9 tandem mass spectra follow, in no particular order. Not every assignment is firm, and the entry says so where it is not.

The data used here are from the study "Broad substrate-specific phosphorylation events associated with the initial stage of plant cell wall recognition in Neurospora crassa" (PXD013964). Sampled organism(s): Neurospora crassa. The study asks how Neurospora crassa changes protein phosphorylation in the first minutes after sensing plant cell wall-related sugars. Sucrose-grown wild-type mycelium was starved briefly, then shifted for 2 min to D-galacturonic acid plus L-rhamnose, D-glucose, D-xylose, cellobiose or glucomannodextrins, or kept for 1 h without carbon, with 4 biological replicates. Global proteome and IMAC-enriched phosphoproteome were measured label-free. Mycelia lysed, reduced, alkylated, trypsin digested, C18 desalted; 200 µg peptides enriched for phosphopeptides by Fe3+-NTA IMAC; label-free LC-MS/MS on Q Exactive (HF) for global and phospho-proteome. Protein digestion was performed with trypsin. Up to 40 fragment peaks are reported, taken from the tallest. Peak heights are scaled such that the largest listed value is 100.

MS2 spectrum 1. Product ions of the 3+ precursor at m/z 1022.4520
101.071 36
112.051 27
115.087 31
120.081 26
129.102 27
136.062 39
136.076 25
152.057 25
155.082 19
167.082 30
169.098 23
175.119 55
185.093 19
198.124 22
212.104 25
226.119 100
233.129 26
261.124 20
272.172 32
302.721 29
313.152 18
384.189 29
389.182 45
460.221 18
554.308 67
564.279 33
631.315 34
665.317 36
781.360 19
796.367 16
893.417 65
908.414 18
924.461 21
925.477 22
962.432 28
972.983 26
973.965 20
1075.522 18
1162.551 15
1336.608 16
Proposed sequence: YDPYQAGLNPSAQPQSSSIS[Phospho]PMTSSQSR at M+1, probability 85%
PTMs: phosphorylation on S20; Chemical formula: C125H195N36O50PS; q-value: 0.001; Neutral mass: 3064.334 Da (M+1 peak); Residues whose order the peaks leave open: Y1-L8, N9-S20, S24-S27
Peak identities: 893.417 = y8+, 175.119 = y1+, 389.182 = PYQ internal, 101.071 = Imm-Q, 665.317 = y6+, 564.279 = y5+, 384.189 = PSAQ internal, 962.432 = y9-H3PO4+, 136.076 = Imm-Y, 781.360 = y15-H3PO4++, 313.152 = PQS internal, 908.414 = b8+, 1075.522 = y10-H3PO4+, 460.221 = y4-NH3+, 796.367 = y7+, 1336.608 = y13-H3PO4+, 1162.551 = y11-H3PO4+

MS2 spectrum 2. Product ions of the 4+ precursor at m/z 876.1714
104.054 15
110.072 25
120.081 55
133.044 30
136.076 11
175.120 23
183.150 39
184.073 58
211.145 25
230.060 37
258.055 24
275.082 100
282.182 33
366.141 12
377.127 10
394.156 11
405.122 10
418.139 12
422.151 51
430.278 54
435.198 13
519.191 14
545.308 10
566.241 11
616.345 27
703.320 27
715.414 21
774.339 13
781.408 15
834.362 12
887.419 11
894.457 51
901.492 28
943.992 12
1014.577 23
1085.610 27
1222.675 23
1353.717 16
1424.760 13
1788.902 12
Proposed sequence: C[Carbamidomethyl]NFPIAMTC[Carbamidomethyl]AADLFVPEHAMHALWVADAALR at M+3, probability 99%
PTMs: carbamidomethylation on C1 and carbamidomethylation on C9; Chemical formula: C156H236N42O42S4; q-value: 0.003; Neutral mass: 3500.656 Da (M+3 peak); Residues whose order the peaks leave open: C1-N2, P4-A6, T8-F14, P16-E17, A28-L30
Peak identities: 275.082 = b2+, 120.081 = Imm-F, 430.278 = y4+, 422.151 = b3+, 894.457 = y16++, 183.150 = PI-CO internal, 282.182 = PIA internal, 133.044 = a1+, 901.492 = y8+, 616.345 = y6+, 703.320 = b6+, 1085.610 = y10+, 211.145 = PI internal, 110.072 = Imm-H, 258.055 = b2-NH3+, 1014.577 = y9+, 1222.675 = y11+, 175.120 = y1+, 715.414 = y7+, 1353.717 = y12+, 104.054 = Imm-M, 781.408 = y14++, 435.198 = PEHA internal, 1424.760 = y13+, 943.992 = y17++, 418.139 = C[Carbamidomethyl]AAD internal, 834.362 = b7+, 394.156 = a3+, 566.241 = PEHAM internal, 405.122 = b3-NH3+, 545.308 = y5+

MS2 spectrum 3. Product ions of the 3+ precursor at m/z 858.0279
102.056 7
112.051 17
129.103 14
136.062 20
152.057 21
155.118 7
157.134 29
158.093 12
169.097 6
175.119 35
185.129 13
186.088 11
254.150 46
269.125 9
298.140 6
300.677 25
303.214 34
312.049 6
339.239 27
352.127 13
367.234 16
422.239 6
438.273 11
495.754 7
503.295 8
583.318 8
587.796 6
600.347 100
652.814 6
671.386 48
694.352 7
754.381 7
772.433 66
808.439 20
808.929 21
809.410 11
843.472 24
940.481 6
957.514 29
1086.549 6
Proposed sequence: ALS[Phospho]LAS[Phospho]TKGGSS[Phospho]DAENATAPAEKR, probability 20%; ALS[Phospho]LAST[Phospho]KGGSS[Phospho]DAENATAPAEKR, probability 15%; ALS[Phospho]LASTKGGS[Phospho]S[Phospho]DAENATAPAEKR, probability 15%; ALS[Phospho]LAS[Phospho]TKGGS[Phospho]SDAENATAPAEKR, probability 15%
Neutral mass: 2571.062 Da
Peak identities, assuming the first: 600.347 = y5+, 772.433 = y7+, 671.386 = y6+, 254.150 = b3-H3PO4+, 175.119 = y1+, 303.214 = y2+, 957.514 = y9+, 157.134 = a2+, 300.677 = y5++, 843.472 = y8+, 367.234 = b4-H3PO4+, 185.129 = b2+, 352.127 = b3+, 158.093 = y1-NH3+, 438.273 = b5-H3PO4+, 186.088 = NA internal, 503.295 = y4+, 583.318 = y5-NH3+, 102.056 = Imm-E, 1086.549 = y10+, 422.239 = y8++, 298.140 = PAE internal, 940.481 = y9-NH3+, 169.097 = AP internal

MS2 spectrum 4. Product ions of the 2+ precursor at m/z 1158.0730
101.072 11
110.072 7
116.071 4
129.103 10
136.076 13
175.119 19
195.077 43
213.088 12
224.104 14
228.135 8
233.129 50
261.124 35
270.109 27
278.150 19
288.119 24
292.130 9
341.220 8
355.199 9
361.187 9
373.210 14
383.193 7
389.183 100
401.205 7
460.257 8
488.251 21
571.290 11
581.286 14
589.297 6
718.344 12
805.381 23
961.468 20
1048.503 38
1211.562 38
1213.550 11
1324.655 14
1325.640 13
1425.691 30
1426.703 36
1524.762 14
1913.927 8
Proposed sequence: ETGLPYQVTLYSGVSHGFAMR at M+2, probability 90%; ETGLPYQ[Deamidated]VTLYSGVSHGFAMR at M+1, probability 10%
PTMs: none; Chemical formula: C104H157N27O31S; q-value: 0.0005; Neutral mass: 2314.131 Da (M+2 peak); Residues whose order the peaks leave open: E1-G3, P5-Q7, G13-V14, G17-M20
Peak identities, assuming the first: 389.183 = PYQ internal, 233.129 = PY-CO internal, 1048.503 = y10+, 1211.562 = y11+, 1426.703 = y13+ isotope, 261.124 = PY internal, 1425.691 = y13+, 270.109 = b3-H2O+, 288.119 = b3+, 805.381 = y7+, 488.251 = PYQV internal, 961.468 = y9+, 175.119 = y1+, 1524.762 = y14+, 1324.655 = y12+, 373.210 = a4+, 581.286 = y5+, 136.076 = Imm-Y, 718.344 = y6+, 213.088 = b2-H2O+, 101.072 = Imm-Q, 292.130 = YQ internal, 228.135 = QV internal, 401.205 = b4+, 383.193 = b4-H2O+, 110.072 = Imm-H, 589.297 = PYQVT internal

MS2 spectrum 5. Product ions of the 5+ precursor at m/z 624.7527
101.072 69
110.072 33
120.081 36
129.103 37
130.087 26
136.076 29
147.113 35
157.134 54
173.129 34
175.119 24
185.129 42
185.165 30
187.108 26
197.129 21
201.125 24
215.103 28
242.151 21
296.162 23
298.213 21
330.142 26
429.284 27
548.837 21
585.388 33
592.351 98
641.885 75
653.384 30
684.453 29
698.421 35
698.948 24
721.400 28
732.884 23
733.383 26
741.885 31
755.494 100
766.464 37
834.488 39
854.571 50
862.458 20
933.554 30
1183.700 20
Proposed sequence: ALLAHFLGKEEADSLQIVSNQVAVRPGKK at M+1, probability 98%
PTMs: none; Chemical formula: C139H232N40O41; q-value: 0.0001; Neutral mass: 3118.727 Da (M+1 peak); Residues whose order the peaks leave open: A1-L2, A4-F6, G8-S14, L15-Q16, N20-Q21, P26-K28
Peak identities: 755.494 = y7+, 592.351 = y11++, 641.885 = y12++, 101.072 = Imm-Q, 157.134 = a2+, 854.571 = y8+, 185.129 = b2+, 129.103 = y1-H2O+, 766.464 = b7+, 120.081 = Imm-F, 698.421 = y13++, 147.113 = y1+, 173.129 = SL-CO internal, 110.072 = Imm-H, 585.388 = y5+, 741.885 = b14++, 653.384 = b6+, 684.453 = y6+, 429.284 = y4+, 187.108 = VS internal, 330.142 = SNQ internal, 130.087 = y1-NH3+, 733.383 = b14-NH3++, 201.125 = SL internal, 732.884 = b14-H2O++, 242.151 = LQ internal, 548.837 = y10++, 298.213 = b3+, 1183.700 = y11+, 862.458 = b16++

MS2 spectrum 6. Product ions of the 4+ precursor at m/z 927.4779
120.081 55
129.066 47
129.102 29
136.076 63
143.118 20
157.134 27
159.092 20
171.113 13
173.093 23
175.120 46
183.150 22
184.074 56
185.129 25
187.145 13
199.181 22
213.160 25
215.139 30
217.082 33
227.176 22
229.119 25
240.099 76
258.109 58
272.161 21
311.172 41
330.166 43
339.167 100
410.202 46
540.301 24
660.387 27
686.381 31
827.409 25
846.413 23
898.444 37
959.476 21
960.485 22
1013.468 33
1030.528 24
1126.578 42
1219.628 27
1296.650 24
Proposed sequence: EQVAIDTLDELLNYLLHQGGSVGILDATNSNVHR at M+2, probability 40%; EQVAIDTLDELLNYLLHQ[Deamidated]GGSVGILDATNSNVHR at M+1, probability 10%; EQVAIDTLDELLN[Deamidated]YLLHQGGSVGILDATNSNVHR at M+1, probability 5%
Neutral mass: 3705.882 Da (M+2 peak)
Peak identities, assuming the first: 339.167 = b3-H2O+, 240.099 = b2-H2O+, 136.076 = Imm-Y, 258.109 = b2+, 175.120 = y1+, 410.202 = b4-H2O+, 330.166 = IDT internal, 1126.578 = y10+, 898.444 = y8+, 1013.468 = y9+, 217.082 = DT internal, 215.139 = TL internal, 157.134 = AI-CO internal, 185.129 = AI internal, 229.119 = ID internal, 827.409 = y7+, 1296.650 = y12+, 173.093 = AT internal, 199.181 = LL-CO internal, 227.176 = LL internal, 143.118 = VA-CO internal, 187.145 = TL-CO internal, 171.113 = VA internal

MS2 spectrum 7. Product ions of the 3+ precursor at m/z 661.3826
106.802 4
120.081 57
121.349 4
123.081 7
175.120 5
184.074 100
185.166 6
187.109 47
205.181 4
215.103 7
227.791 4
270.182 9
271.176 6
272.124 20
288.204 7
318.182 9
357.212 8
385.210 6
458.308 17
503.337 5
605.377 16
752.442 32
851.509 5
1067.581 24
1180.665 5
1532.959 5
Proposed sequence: DVGIVLGFLSEVFFGIIR at M+1, probability 99%
PTMs: none; Chemical formula: C96H149N21O24; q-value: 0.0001; Neutral mass: 1981.126 Da (M+1 peak); Residues whose order the peaks leave open: D1-V2, V5-F8, S10-E11, G15-I16
Peak identities: 120.081 = Imm-F, 187.109 = a2+, 752.442 = y6+, 1067.581 = y9+, 272.124 = b3+, 458.308 = y4+, 605.377 = y5+, 270.182 = VGI internal, 318.182 = LGF internal, 357.212 = a4+, 215.103 = b2+, 288.204 = y2+, 385.210 = b4+, 271.176 = y2-NH3+, 175.120 = y1+, 851.509 = y7+, 1180.665 = y10+

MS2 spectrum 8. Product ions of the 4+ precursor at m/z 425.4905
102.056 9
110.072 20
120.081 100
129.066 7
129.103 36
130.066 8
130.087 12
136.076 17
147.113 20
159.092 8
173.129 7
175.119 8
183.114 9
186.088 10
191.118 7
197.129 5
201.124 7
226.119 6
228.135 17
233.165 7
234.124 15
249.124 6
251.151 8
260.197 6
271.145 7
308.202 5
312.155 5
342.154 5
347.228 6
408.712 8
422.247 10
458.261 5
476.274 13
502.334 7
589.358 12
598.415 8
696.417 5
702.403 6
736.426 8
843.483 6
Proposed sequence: VQESIGQIFGHLNKK at M+1, probability 90%
PTMs: none; Chemical formula: C76H124N22O22; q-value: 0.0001; Neutral mass: 1697.933 Da (M+1 peak); Residues whose order the peaks leave open: V1-Q2, E3-I8, G10-H11, L12-K14
Peak identities: 120.081 = Imm-F, 129.103 = y1-H2O+, 110.072 = Imm-H, 147.113 = y1+, 228.135 = b2+, 130.087 = y1-NH3+, 186.088 = GQ internal, 422.247 = y7++, 102.056 = Imm-E, 183.114 = SI-H2O internal, 251.151 = HL internal, 502.334 = y4+, 201.124 = SI internal, 173.129 = SI-CO internal, 843.483 = y7+, 696.417 = y6+, 342.154 = FGH internal
Likely also present: KDRSGAYALFLESLK (4+, m/z 425.24): 260.197 = y2+, 347.228 = y3+, 476.274 = y4+, 589.358 = y5+, 736.426 = y6+

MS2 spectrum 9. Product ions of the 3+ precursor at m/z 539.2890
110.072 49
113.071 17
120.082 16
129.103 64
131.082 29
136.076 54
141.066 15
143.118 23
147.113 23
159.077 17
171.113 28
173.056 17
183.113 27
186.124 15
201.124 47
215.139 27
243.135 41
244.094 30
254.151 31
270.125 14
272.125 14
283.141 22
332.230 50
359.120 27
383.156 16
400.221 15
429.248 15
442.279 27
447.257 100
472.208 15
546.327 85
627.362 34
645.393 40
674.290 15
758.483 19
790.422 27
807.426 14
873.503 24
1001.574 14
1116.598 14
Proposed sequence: GTIEVDGADLVVN[Deamidated]GKK, probability 99%
PTMs: deamidation on N13; Chemical formula: C69H118N18O26; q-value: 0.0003; Neutral mass: 1614.845 Da; Residues whose order the peaks leave open: G1-T2, I3-V5, G7-A8, G14-K15
Peak identities: 447.257 = y4+, 546.327 = y5+, 129.103 = y1-H2O+, 332.230 = y3+, 645.393 = y6+, 254.151 = b3-H2O+, 244.094 = DGA internal, 131.082 = a2+, 359.120 = DGAD internal, 873.503 = y8+, 147.113 = y1+, 758.483 = y7+, 159.077 = b2+, 429.248 = y4-H2O+, 141.066 = b2-H2O+, 400.221 = VN[Deamidated]GK internal, 1116.598 = y11+, 1001.574 = y10+, 272.125 = VDG internal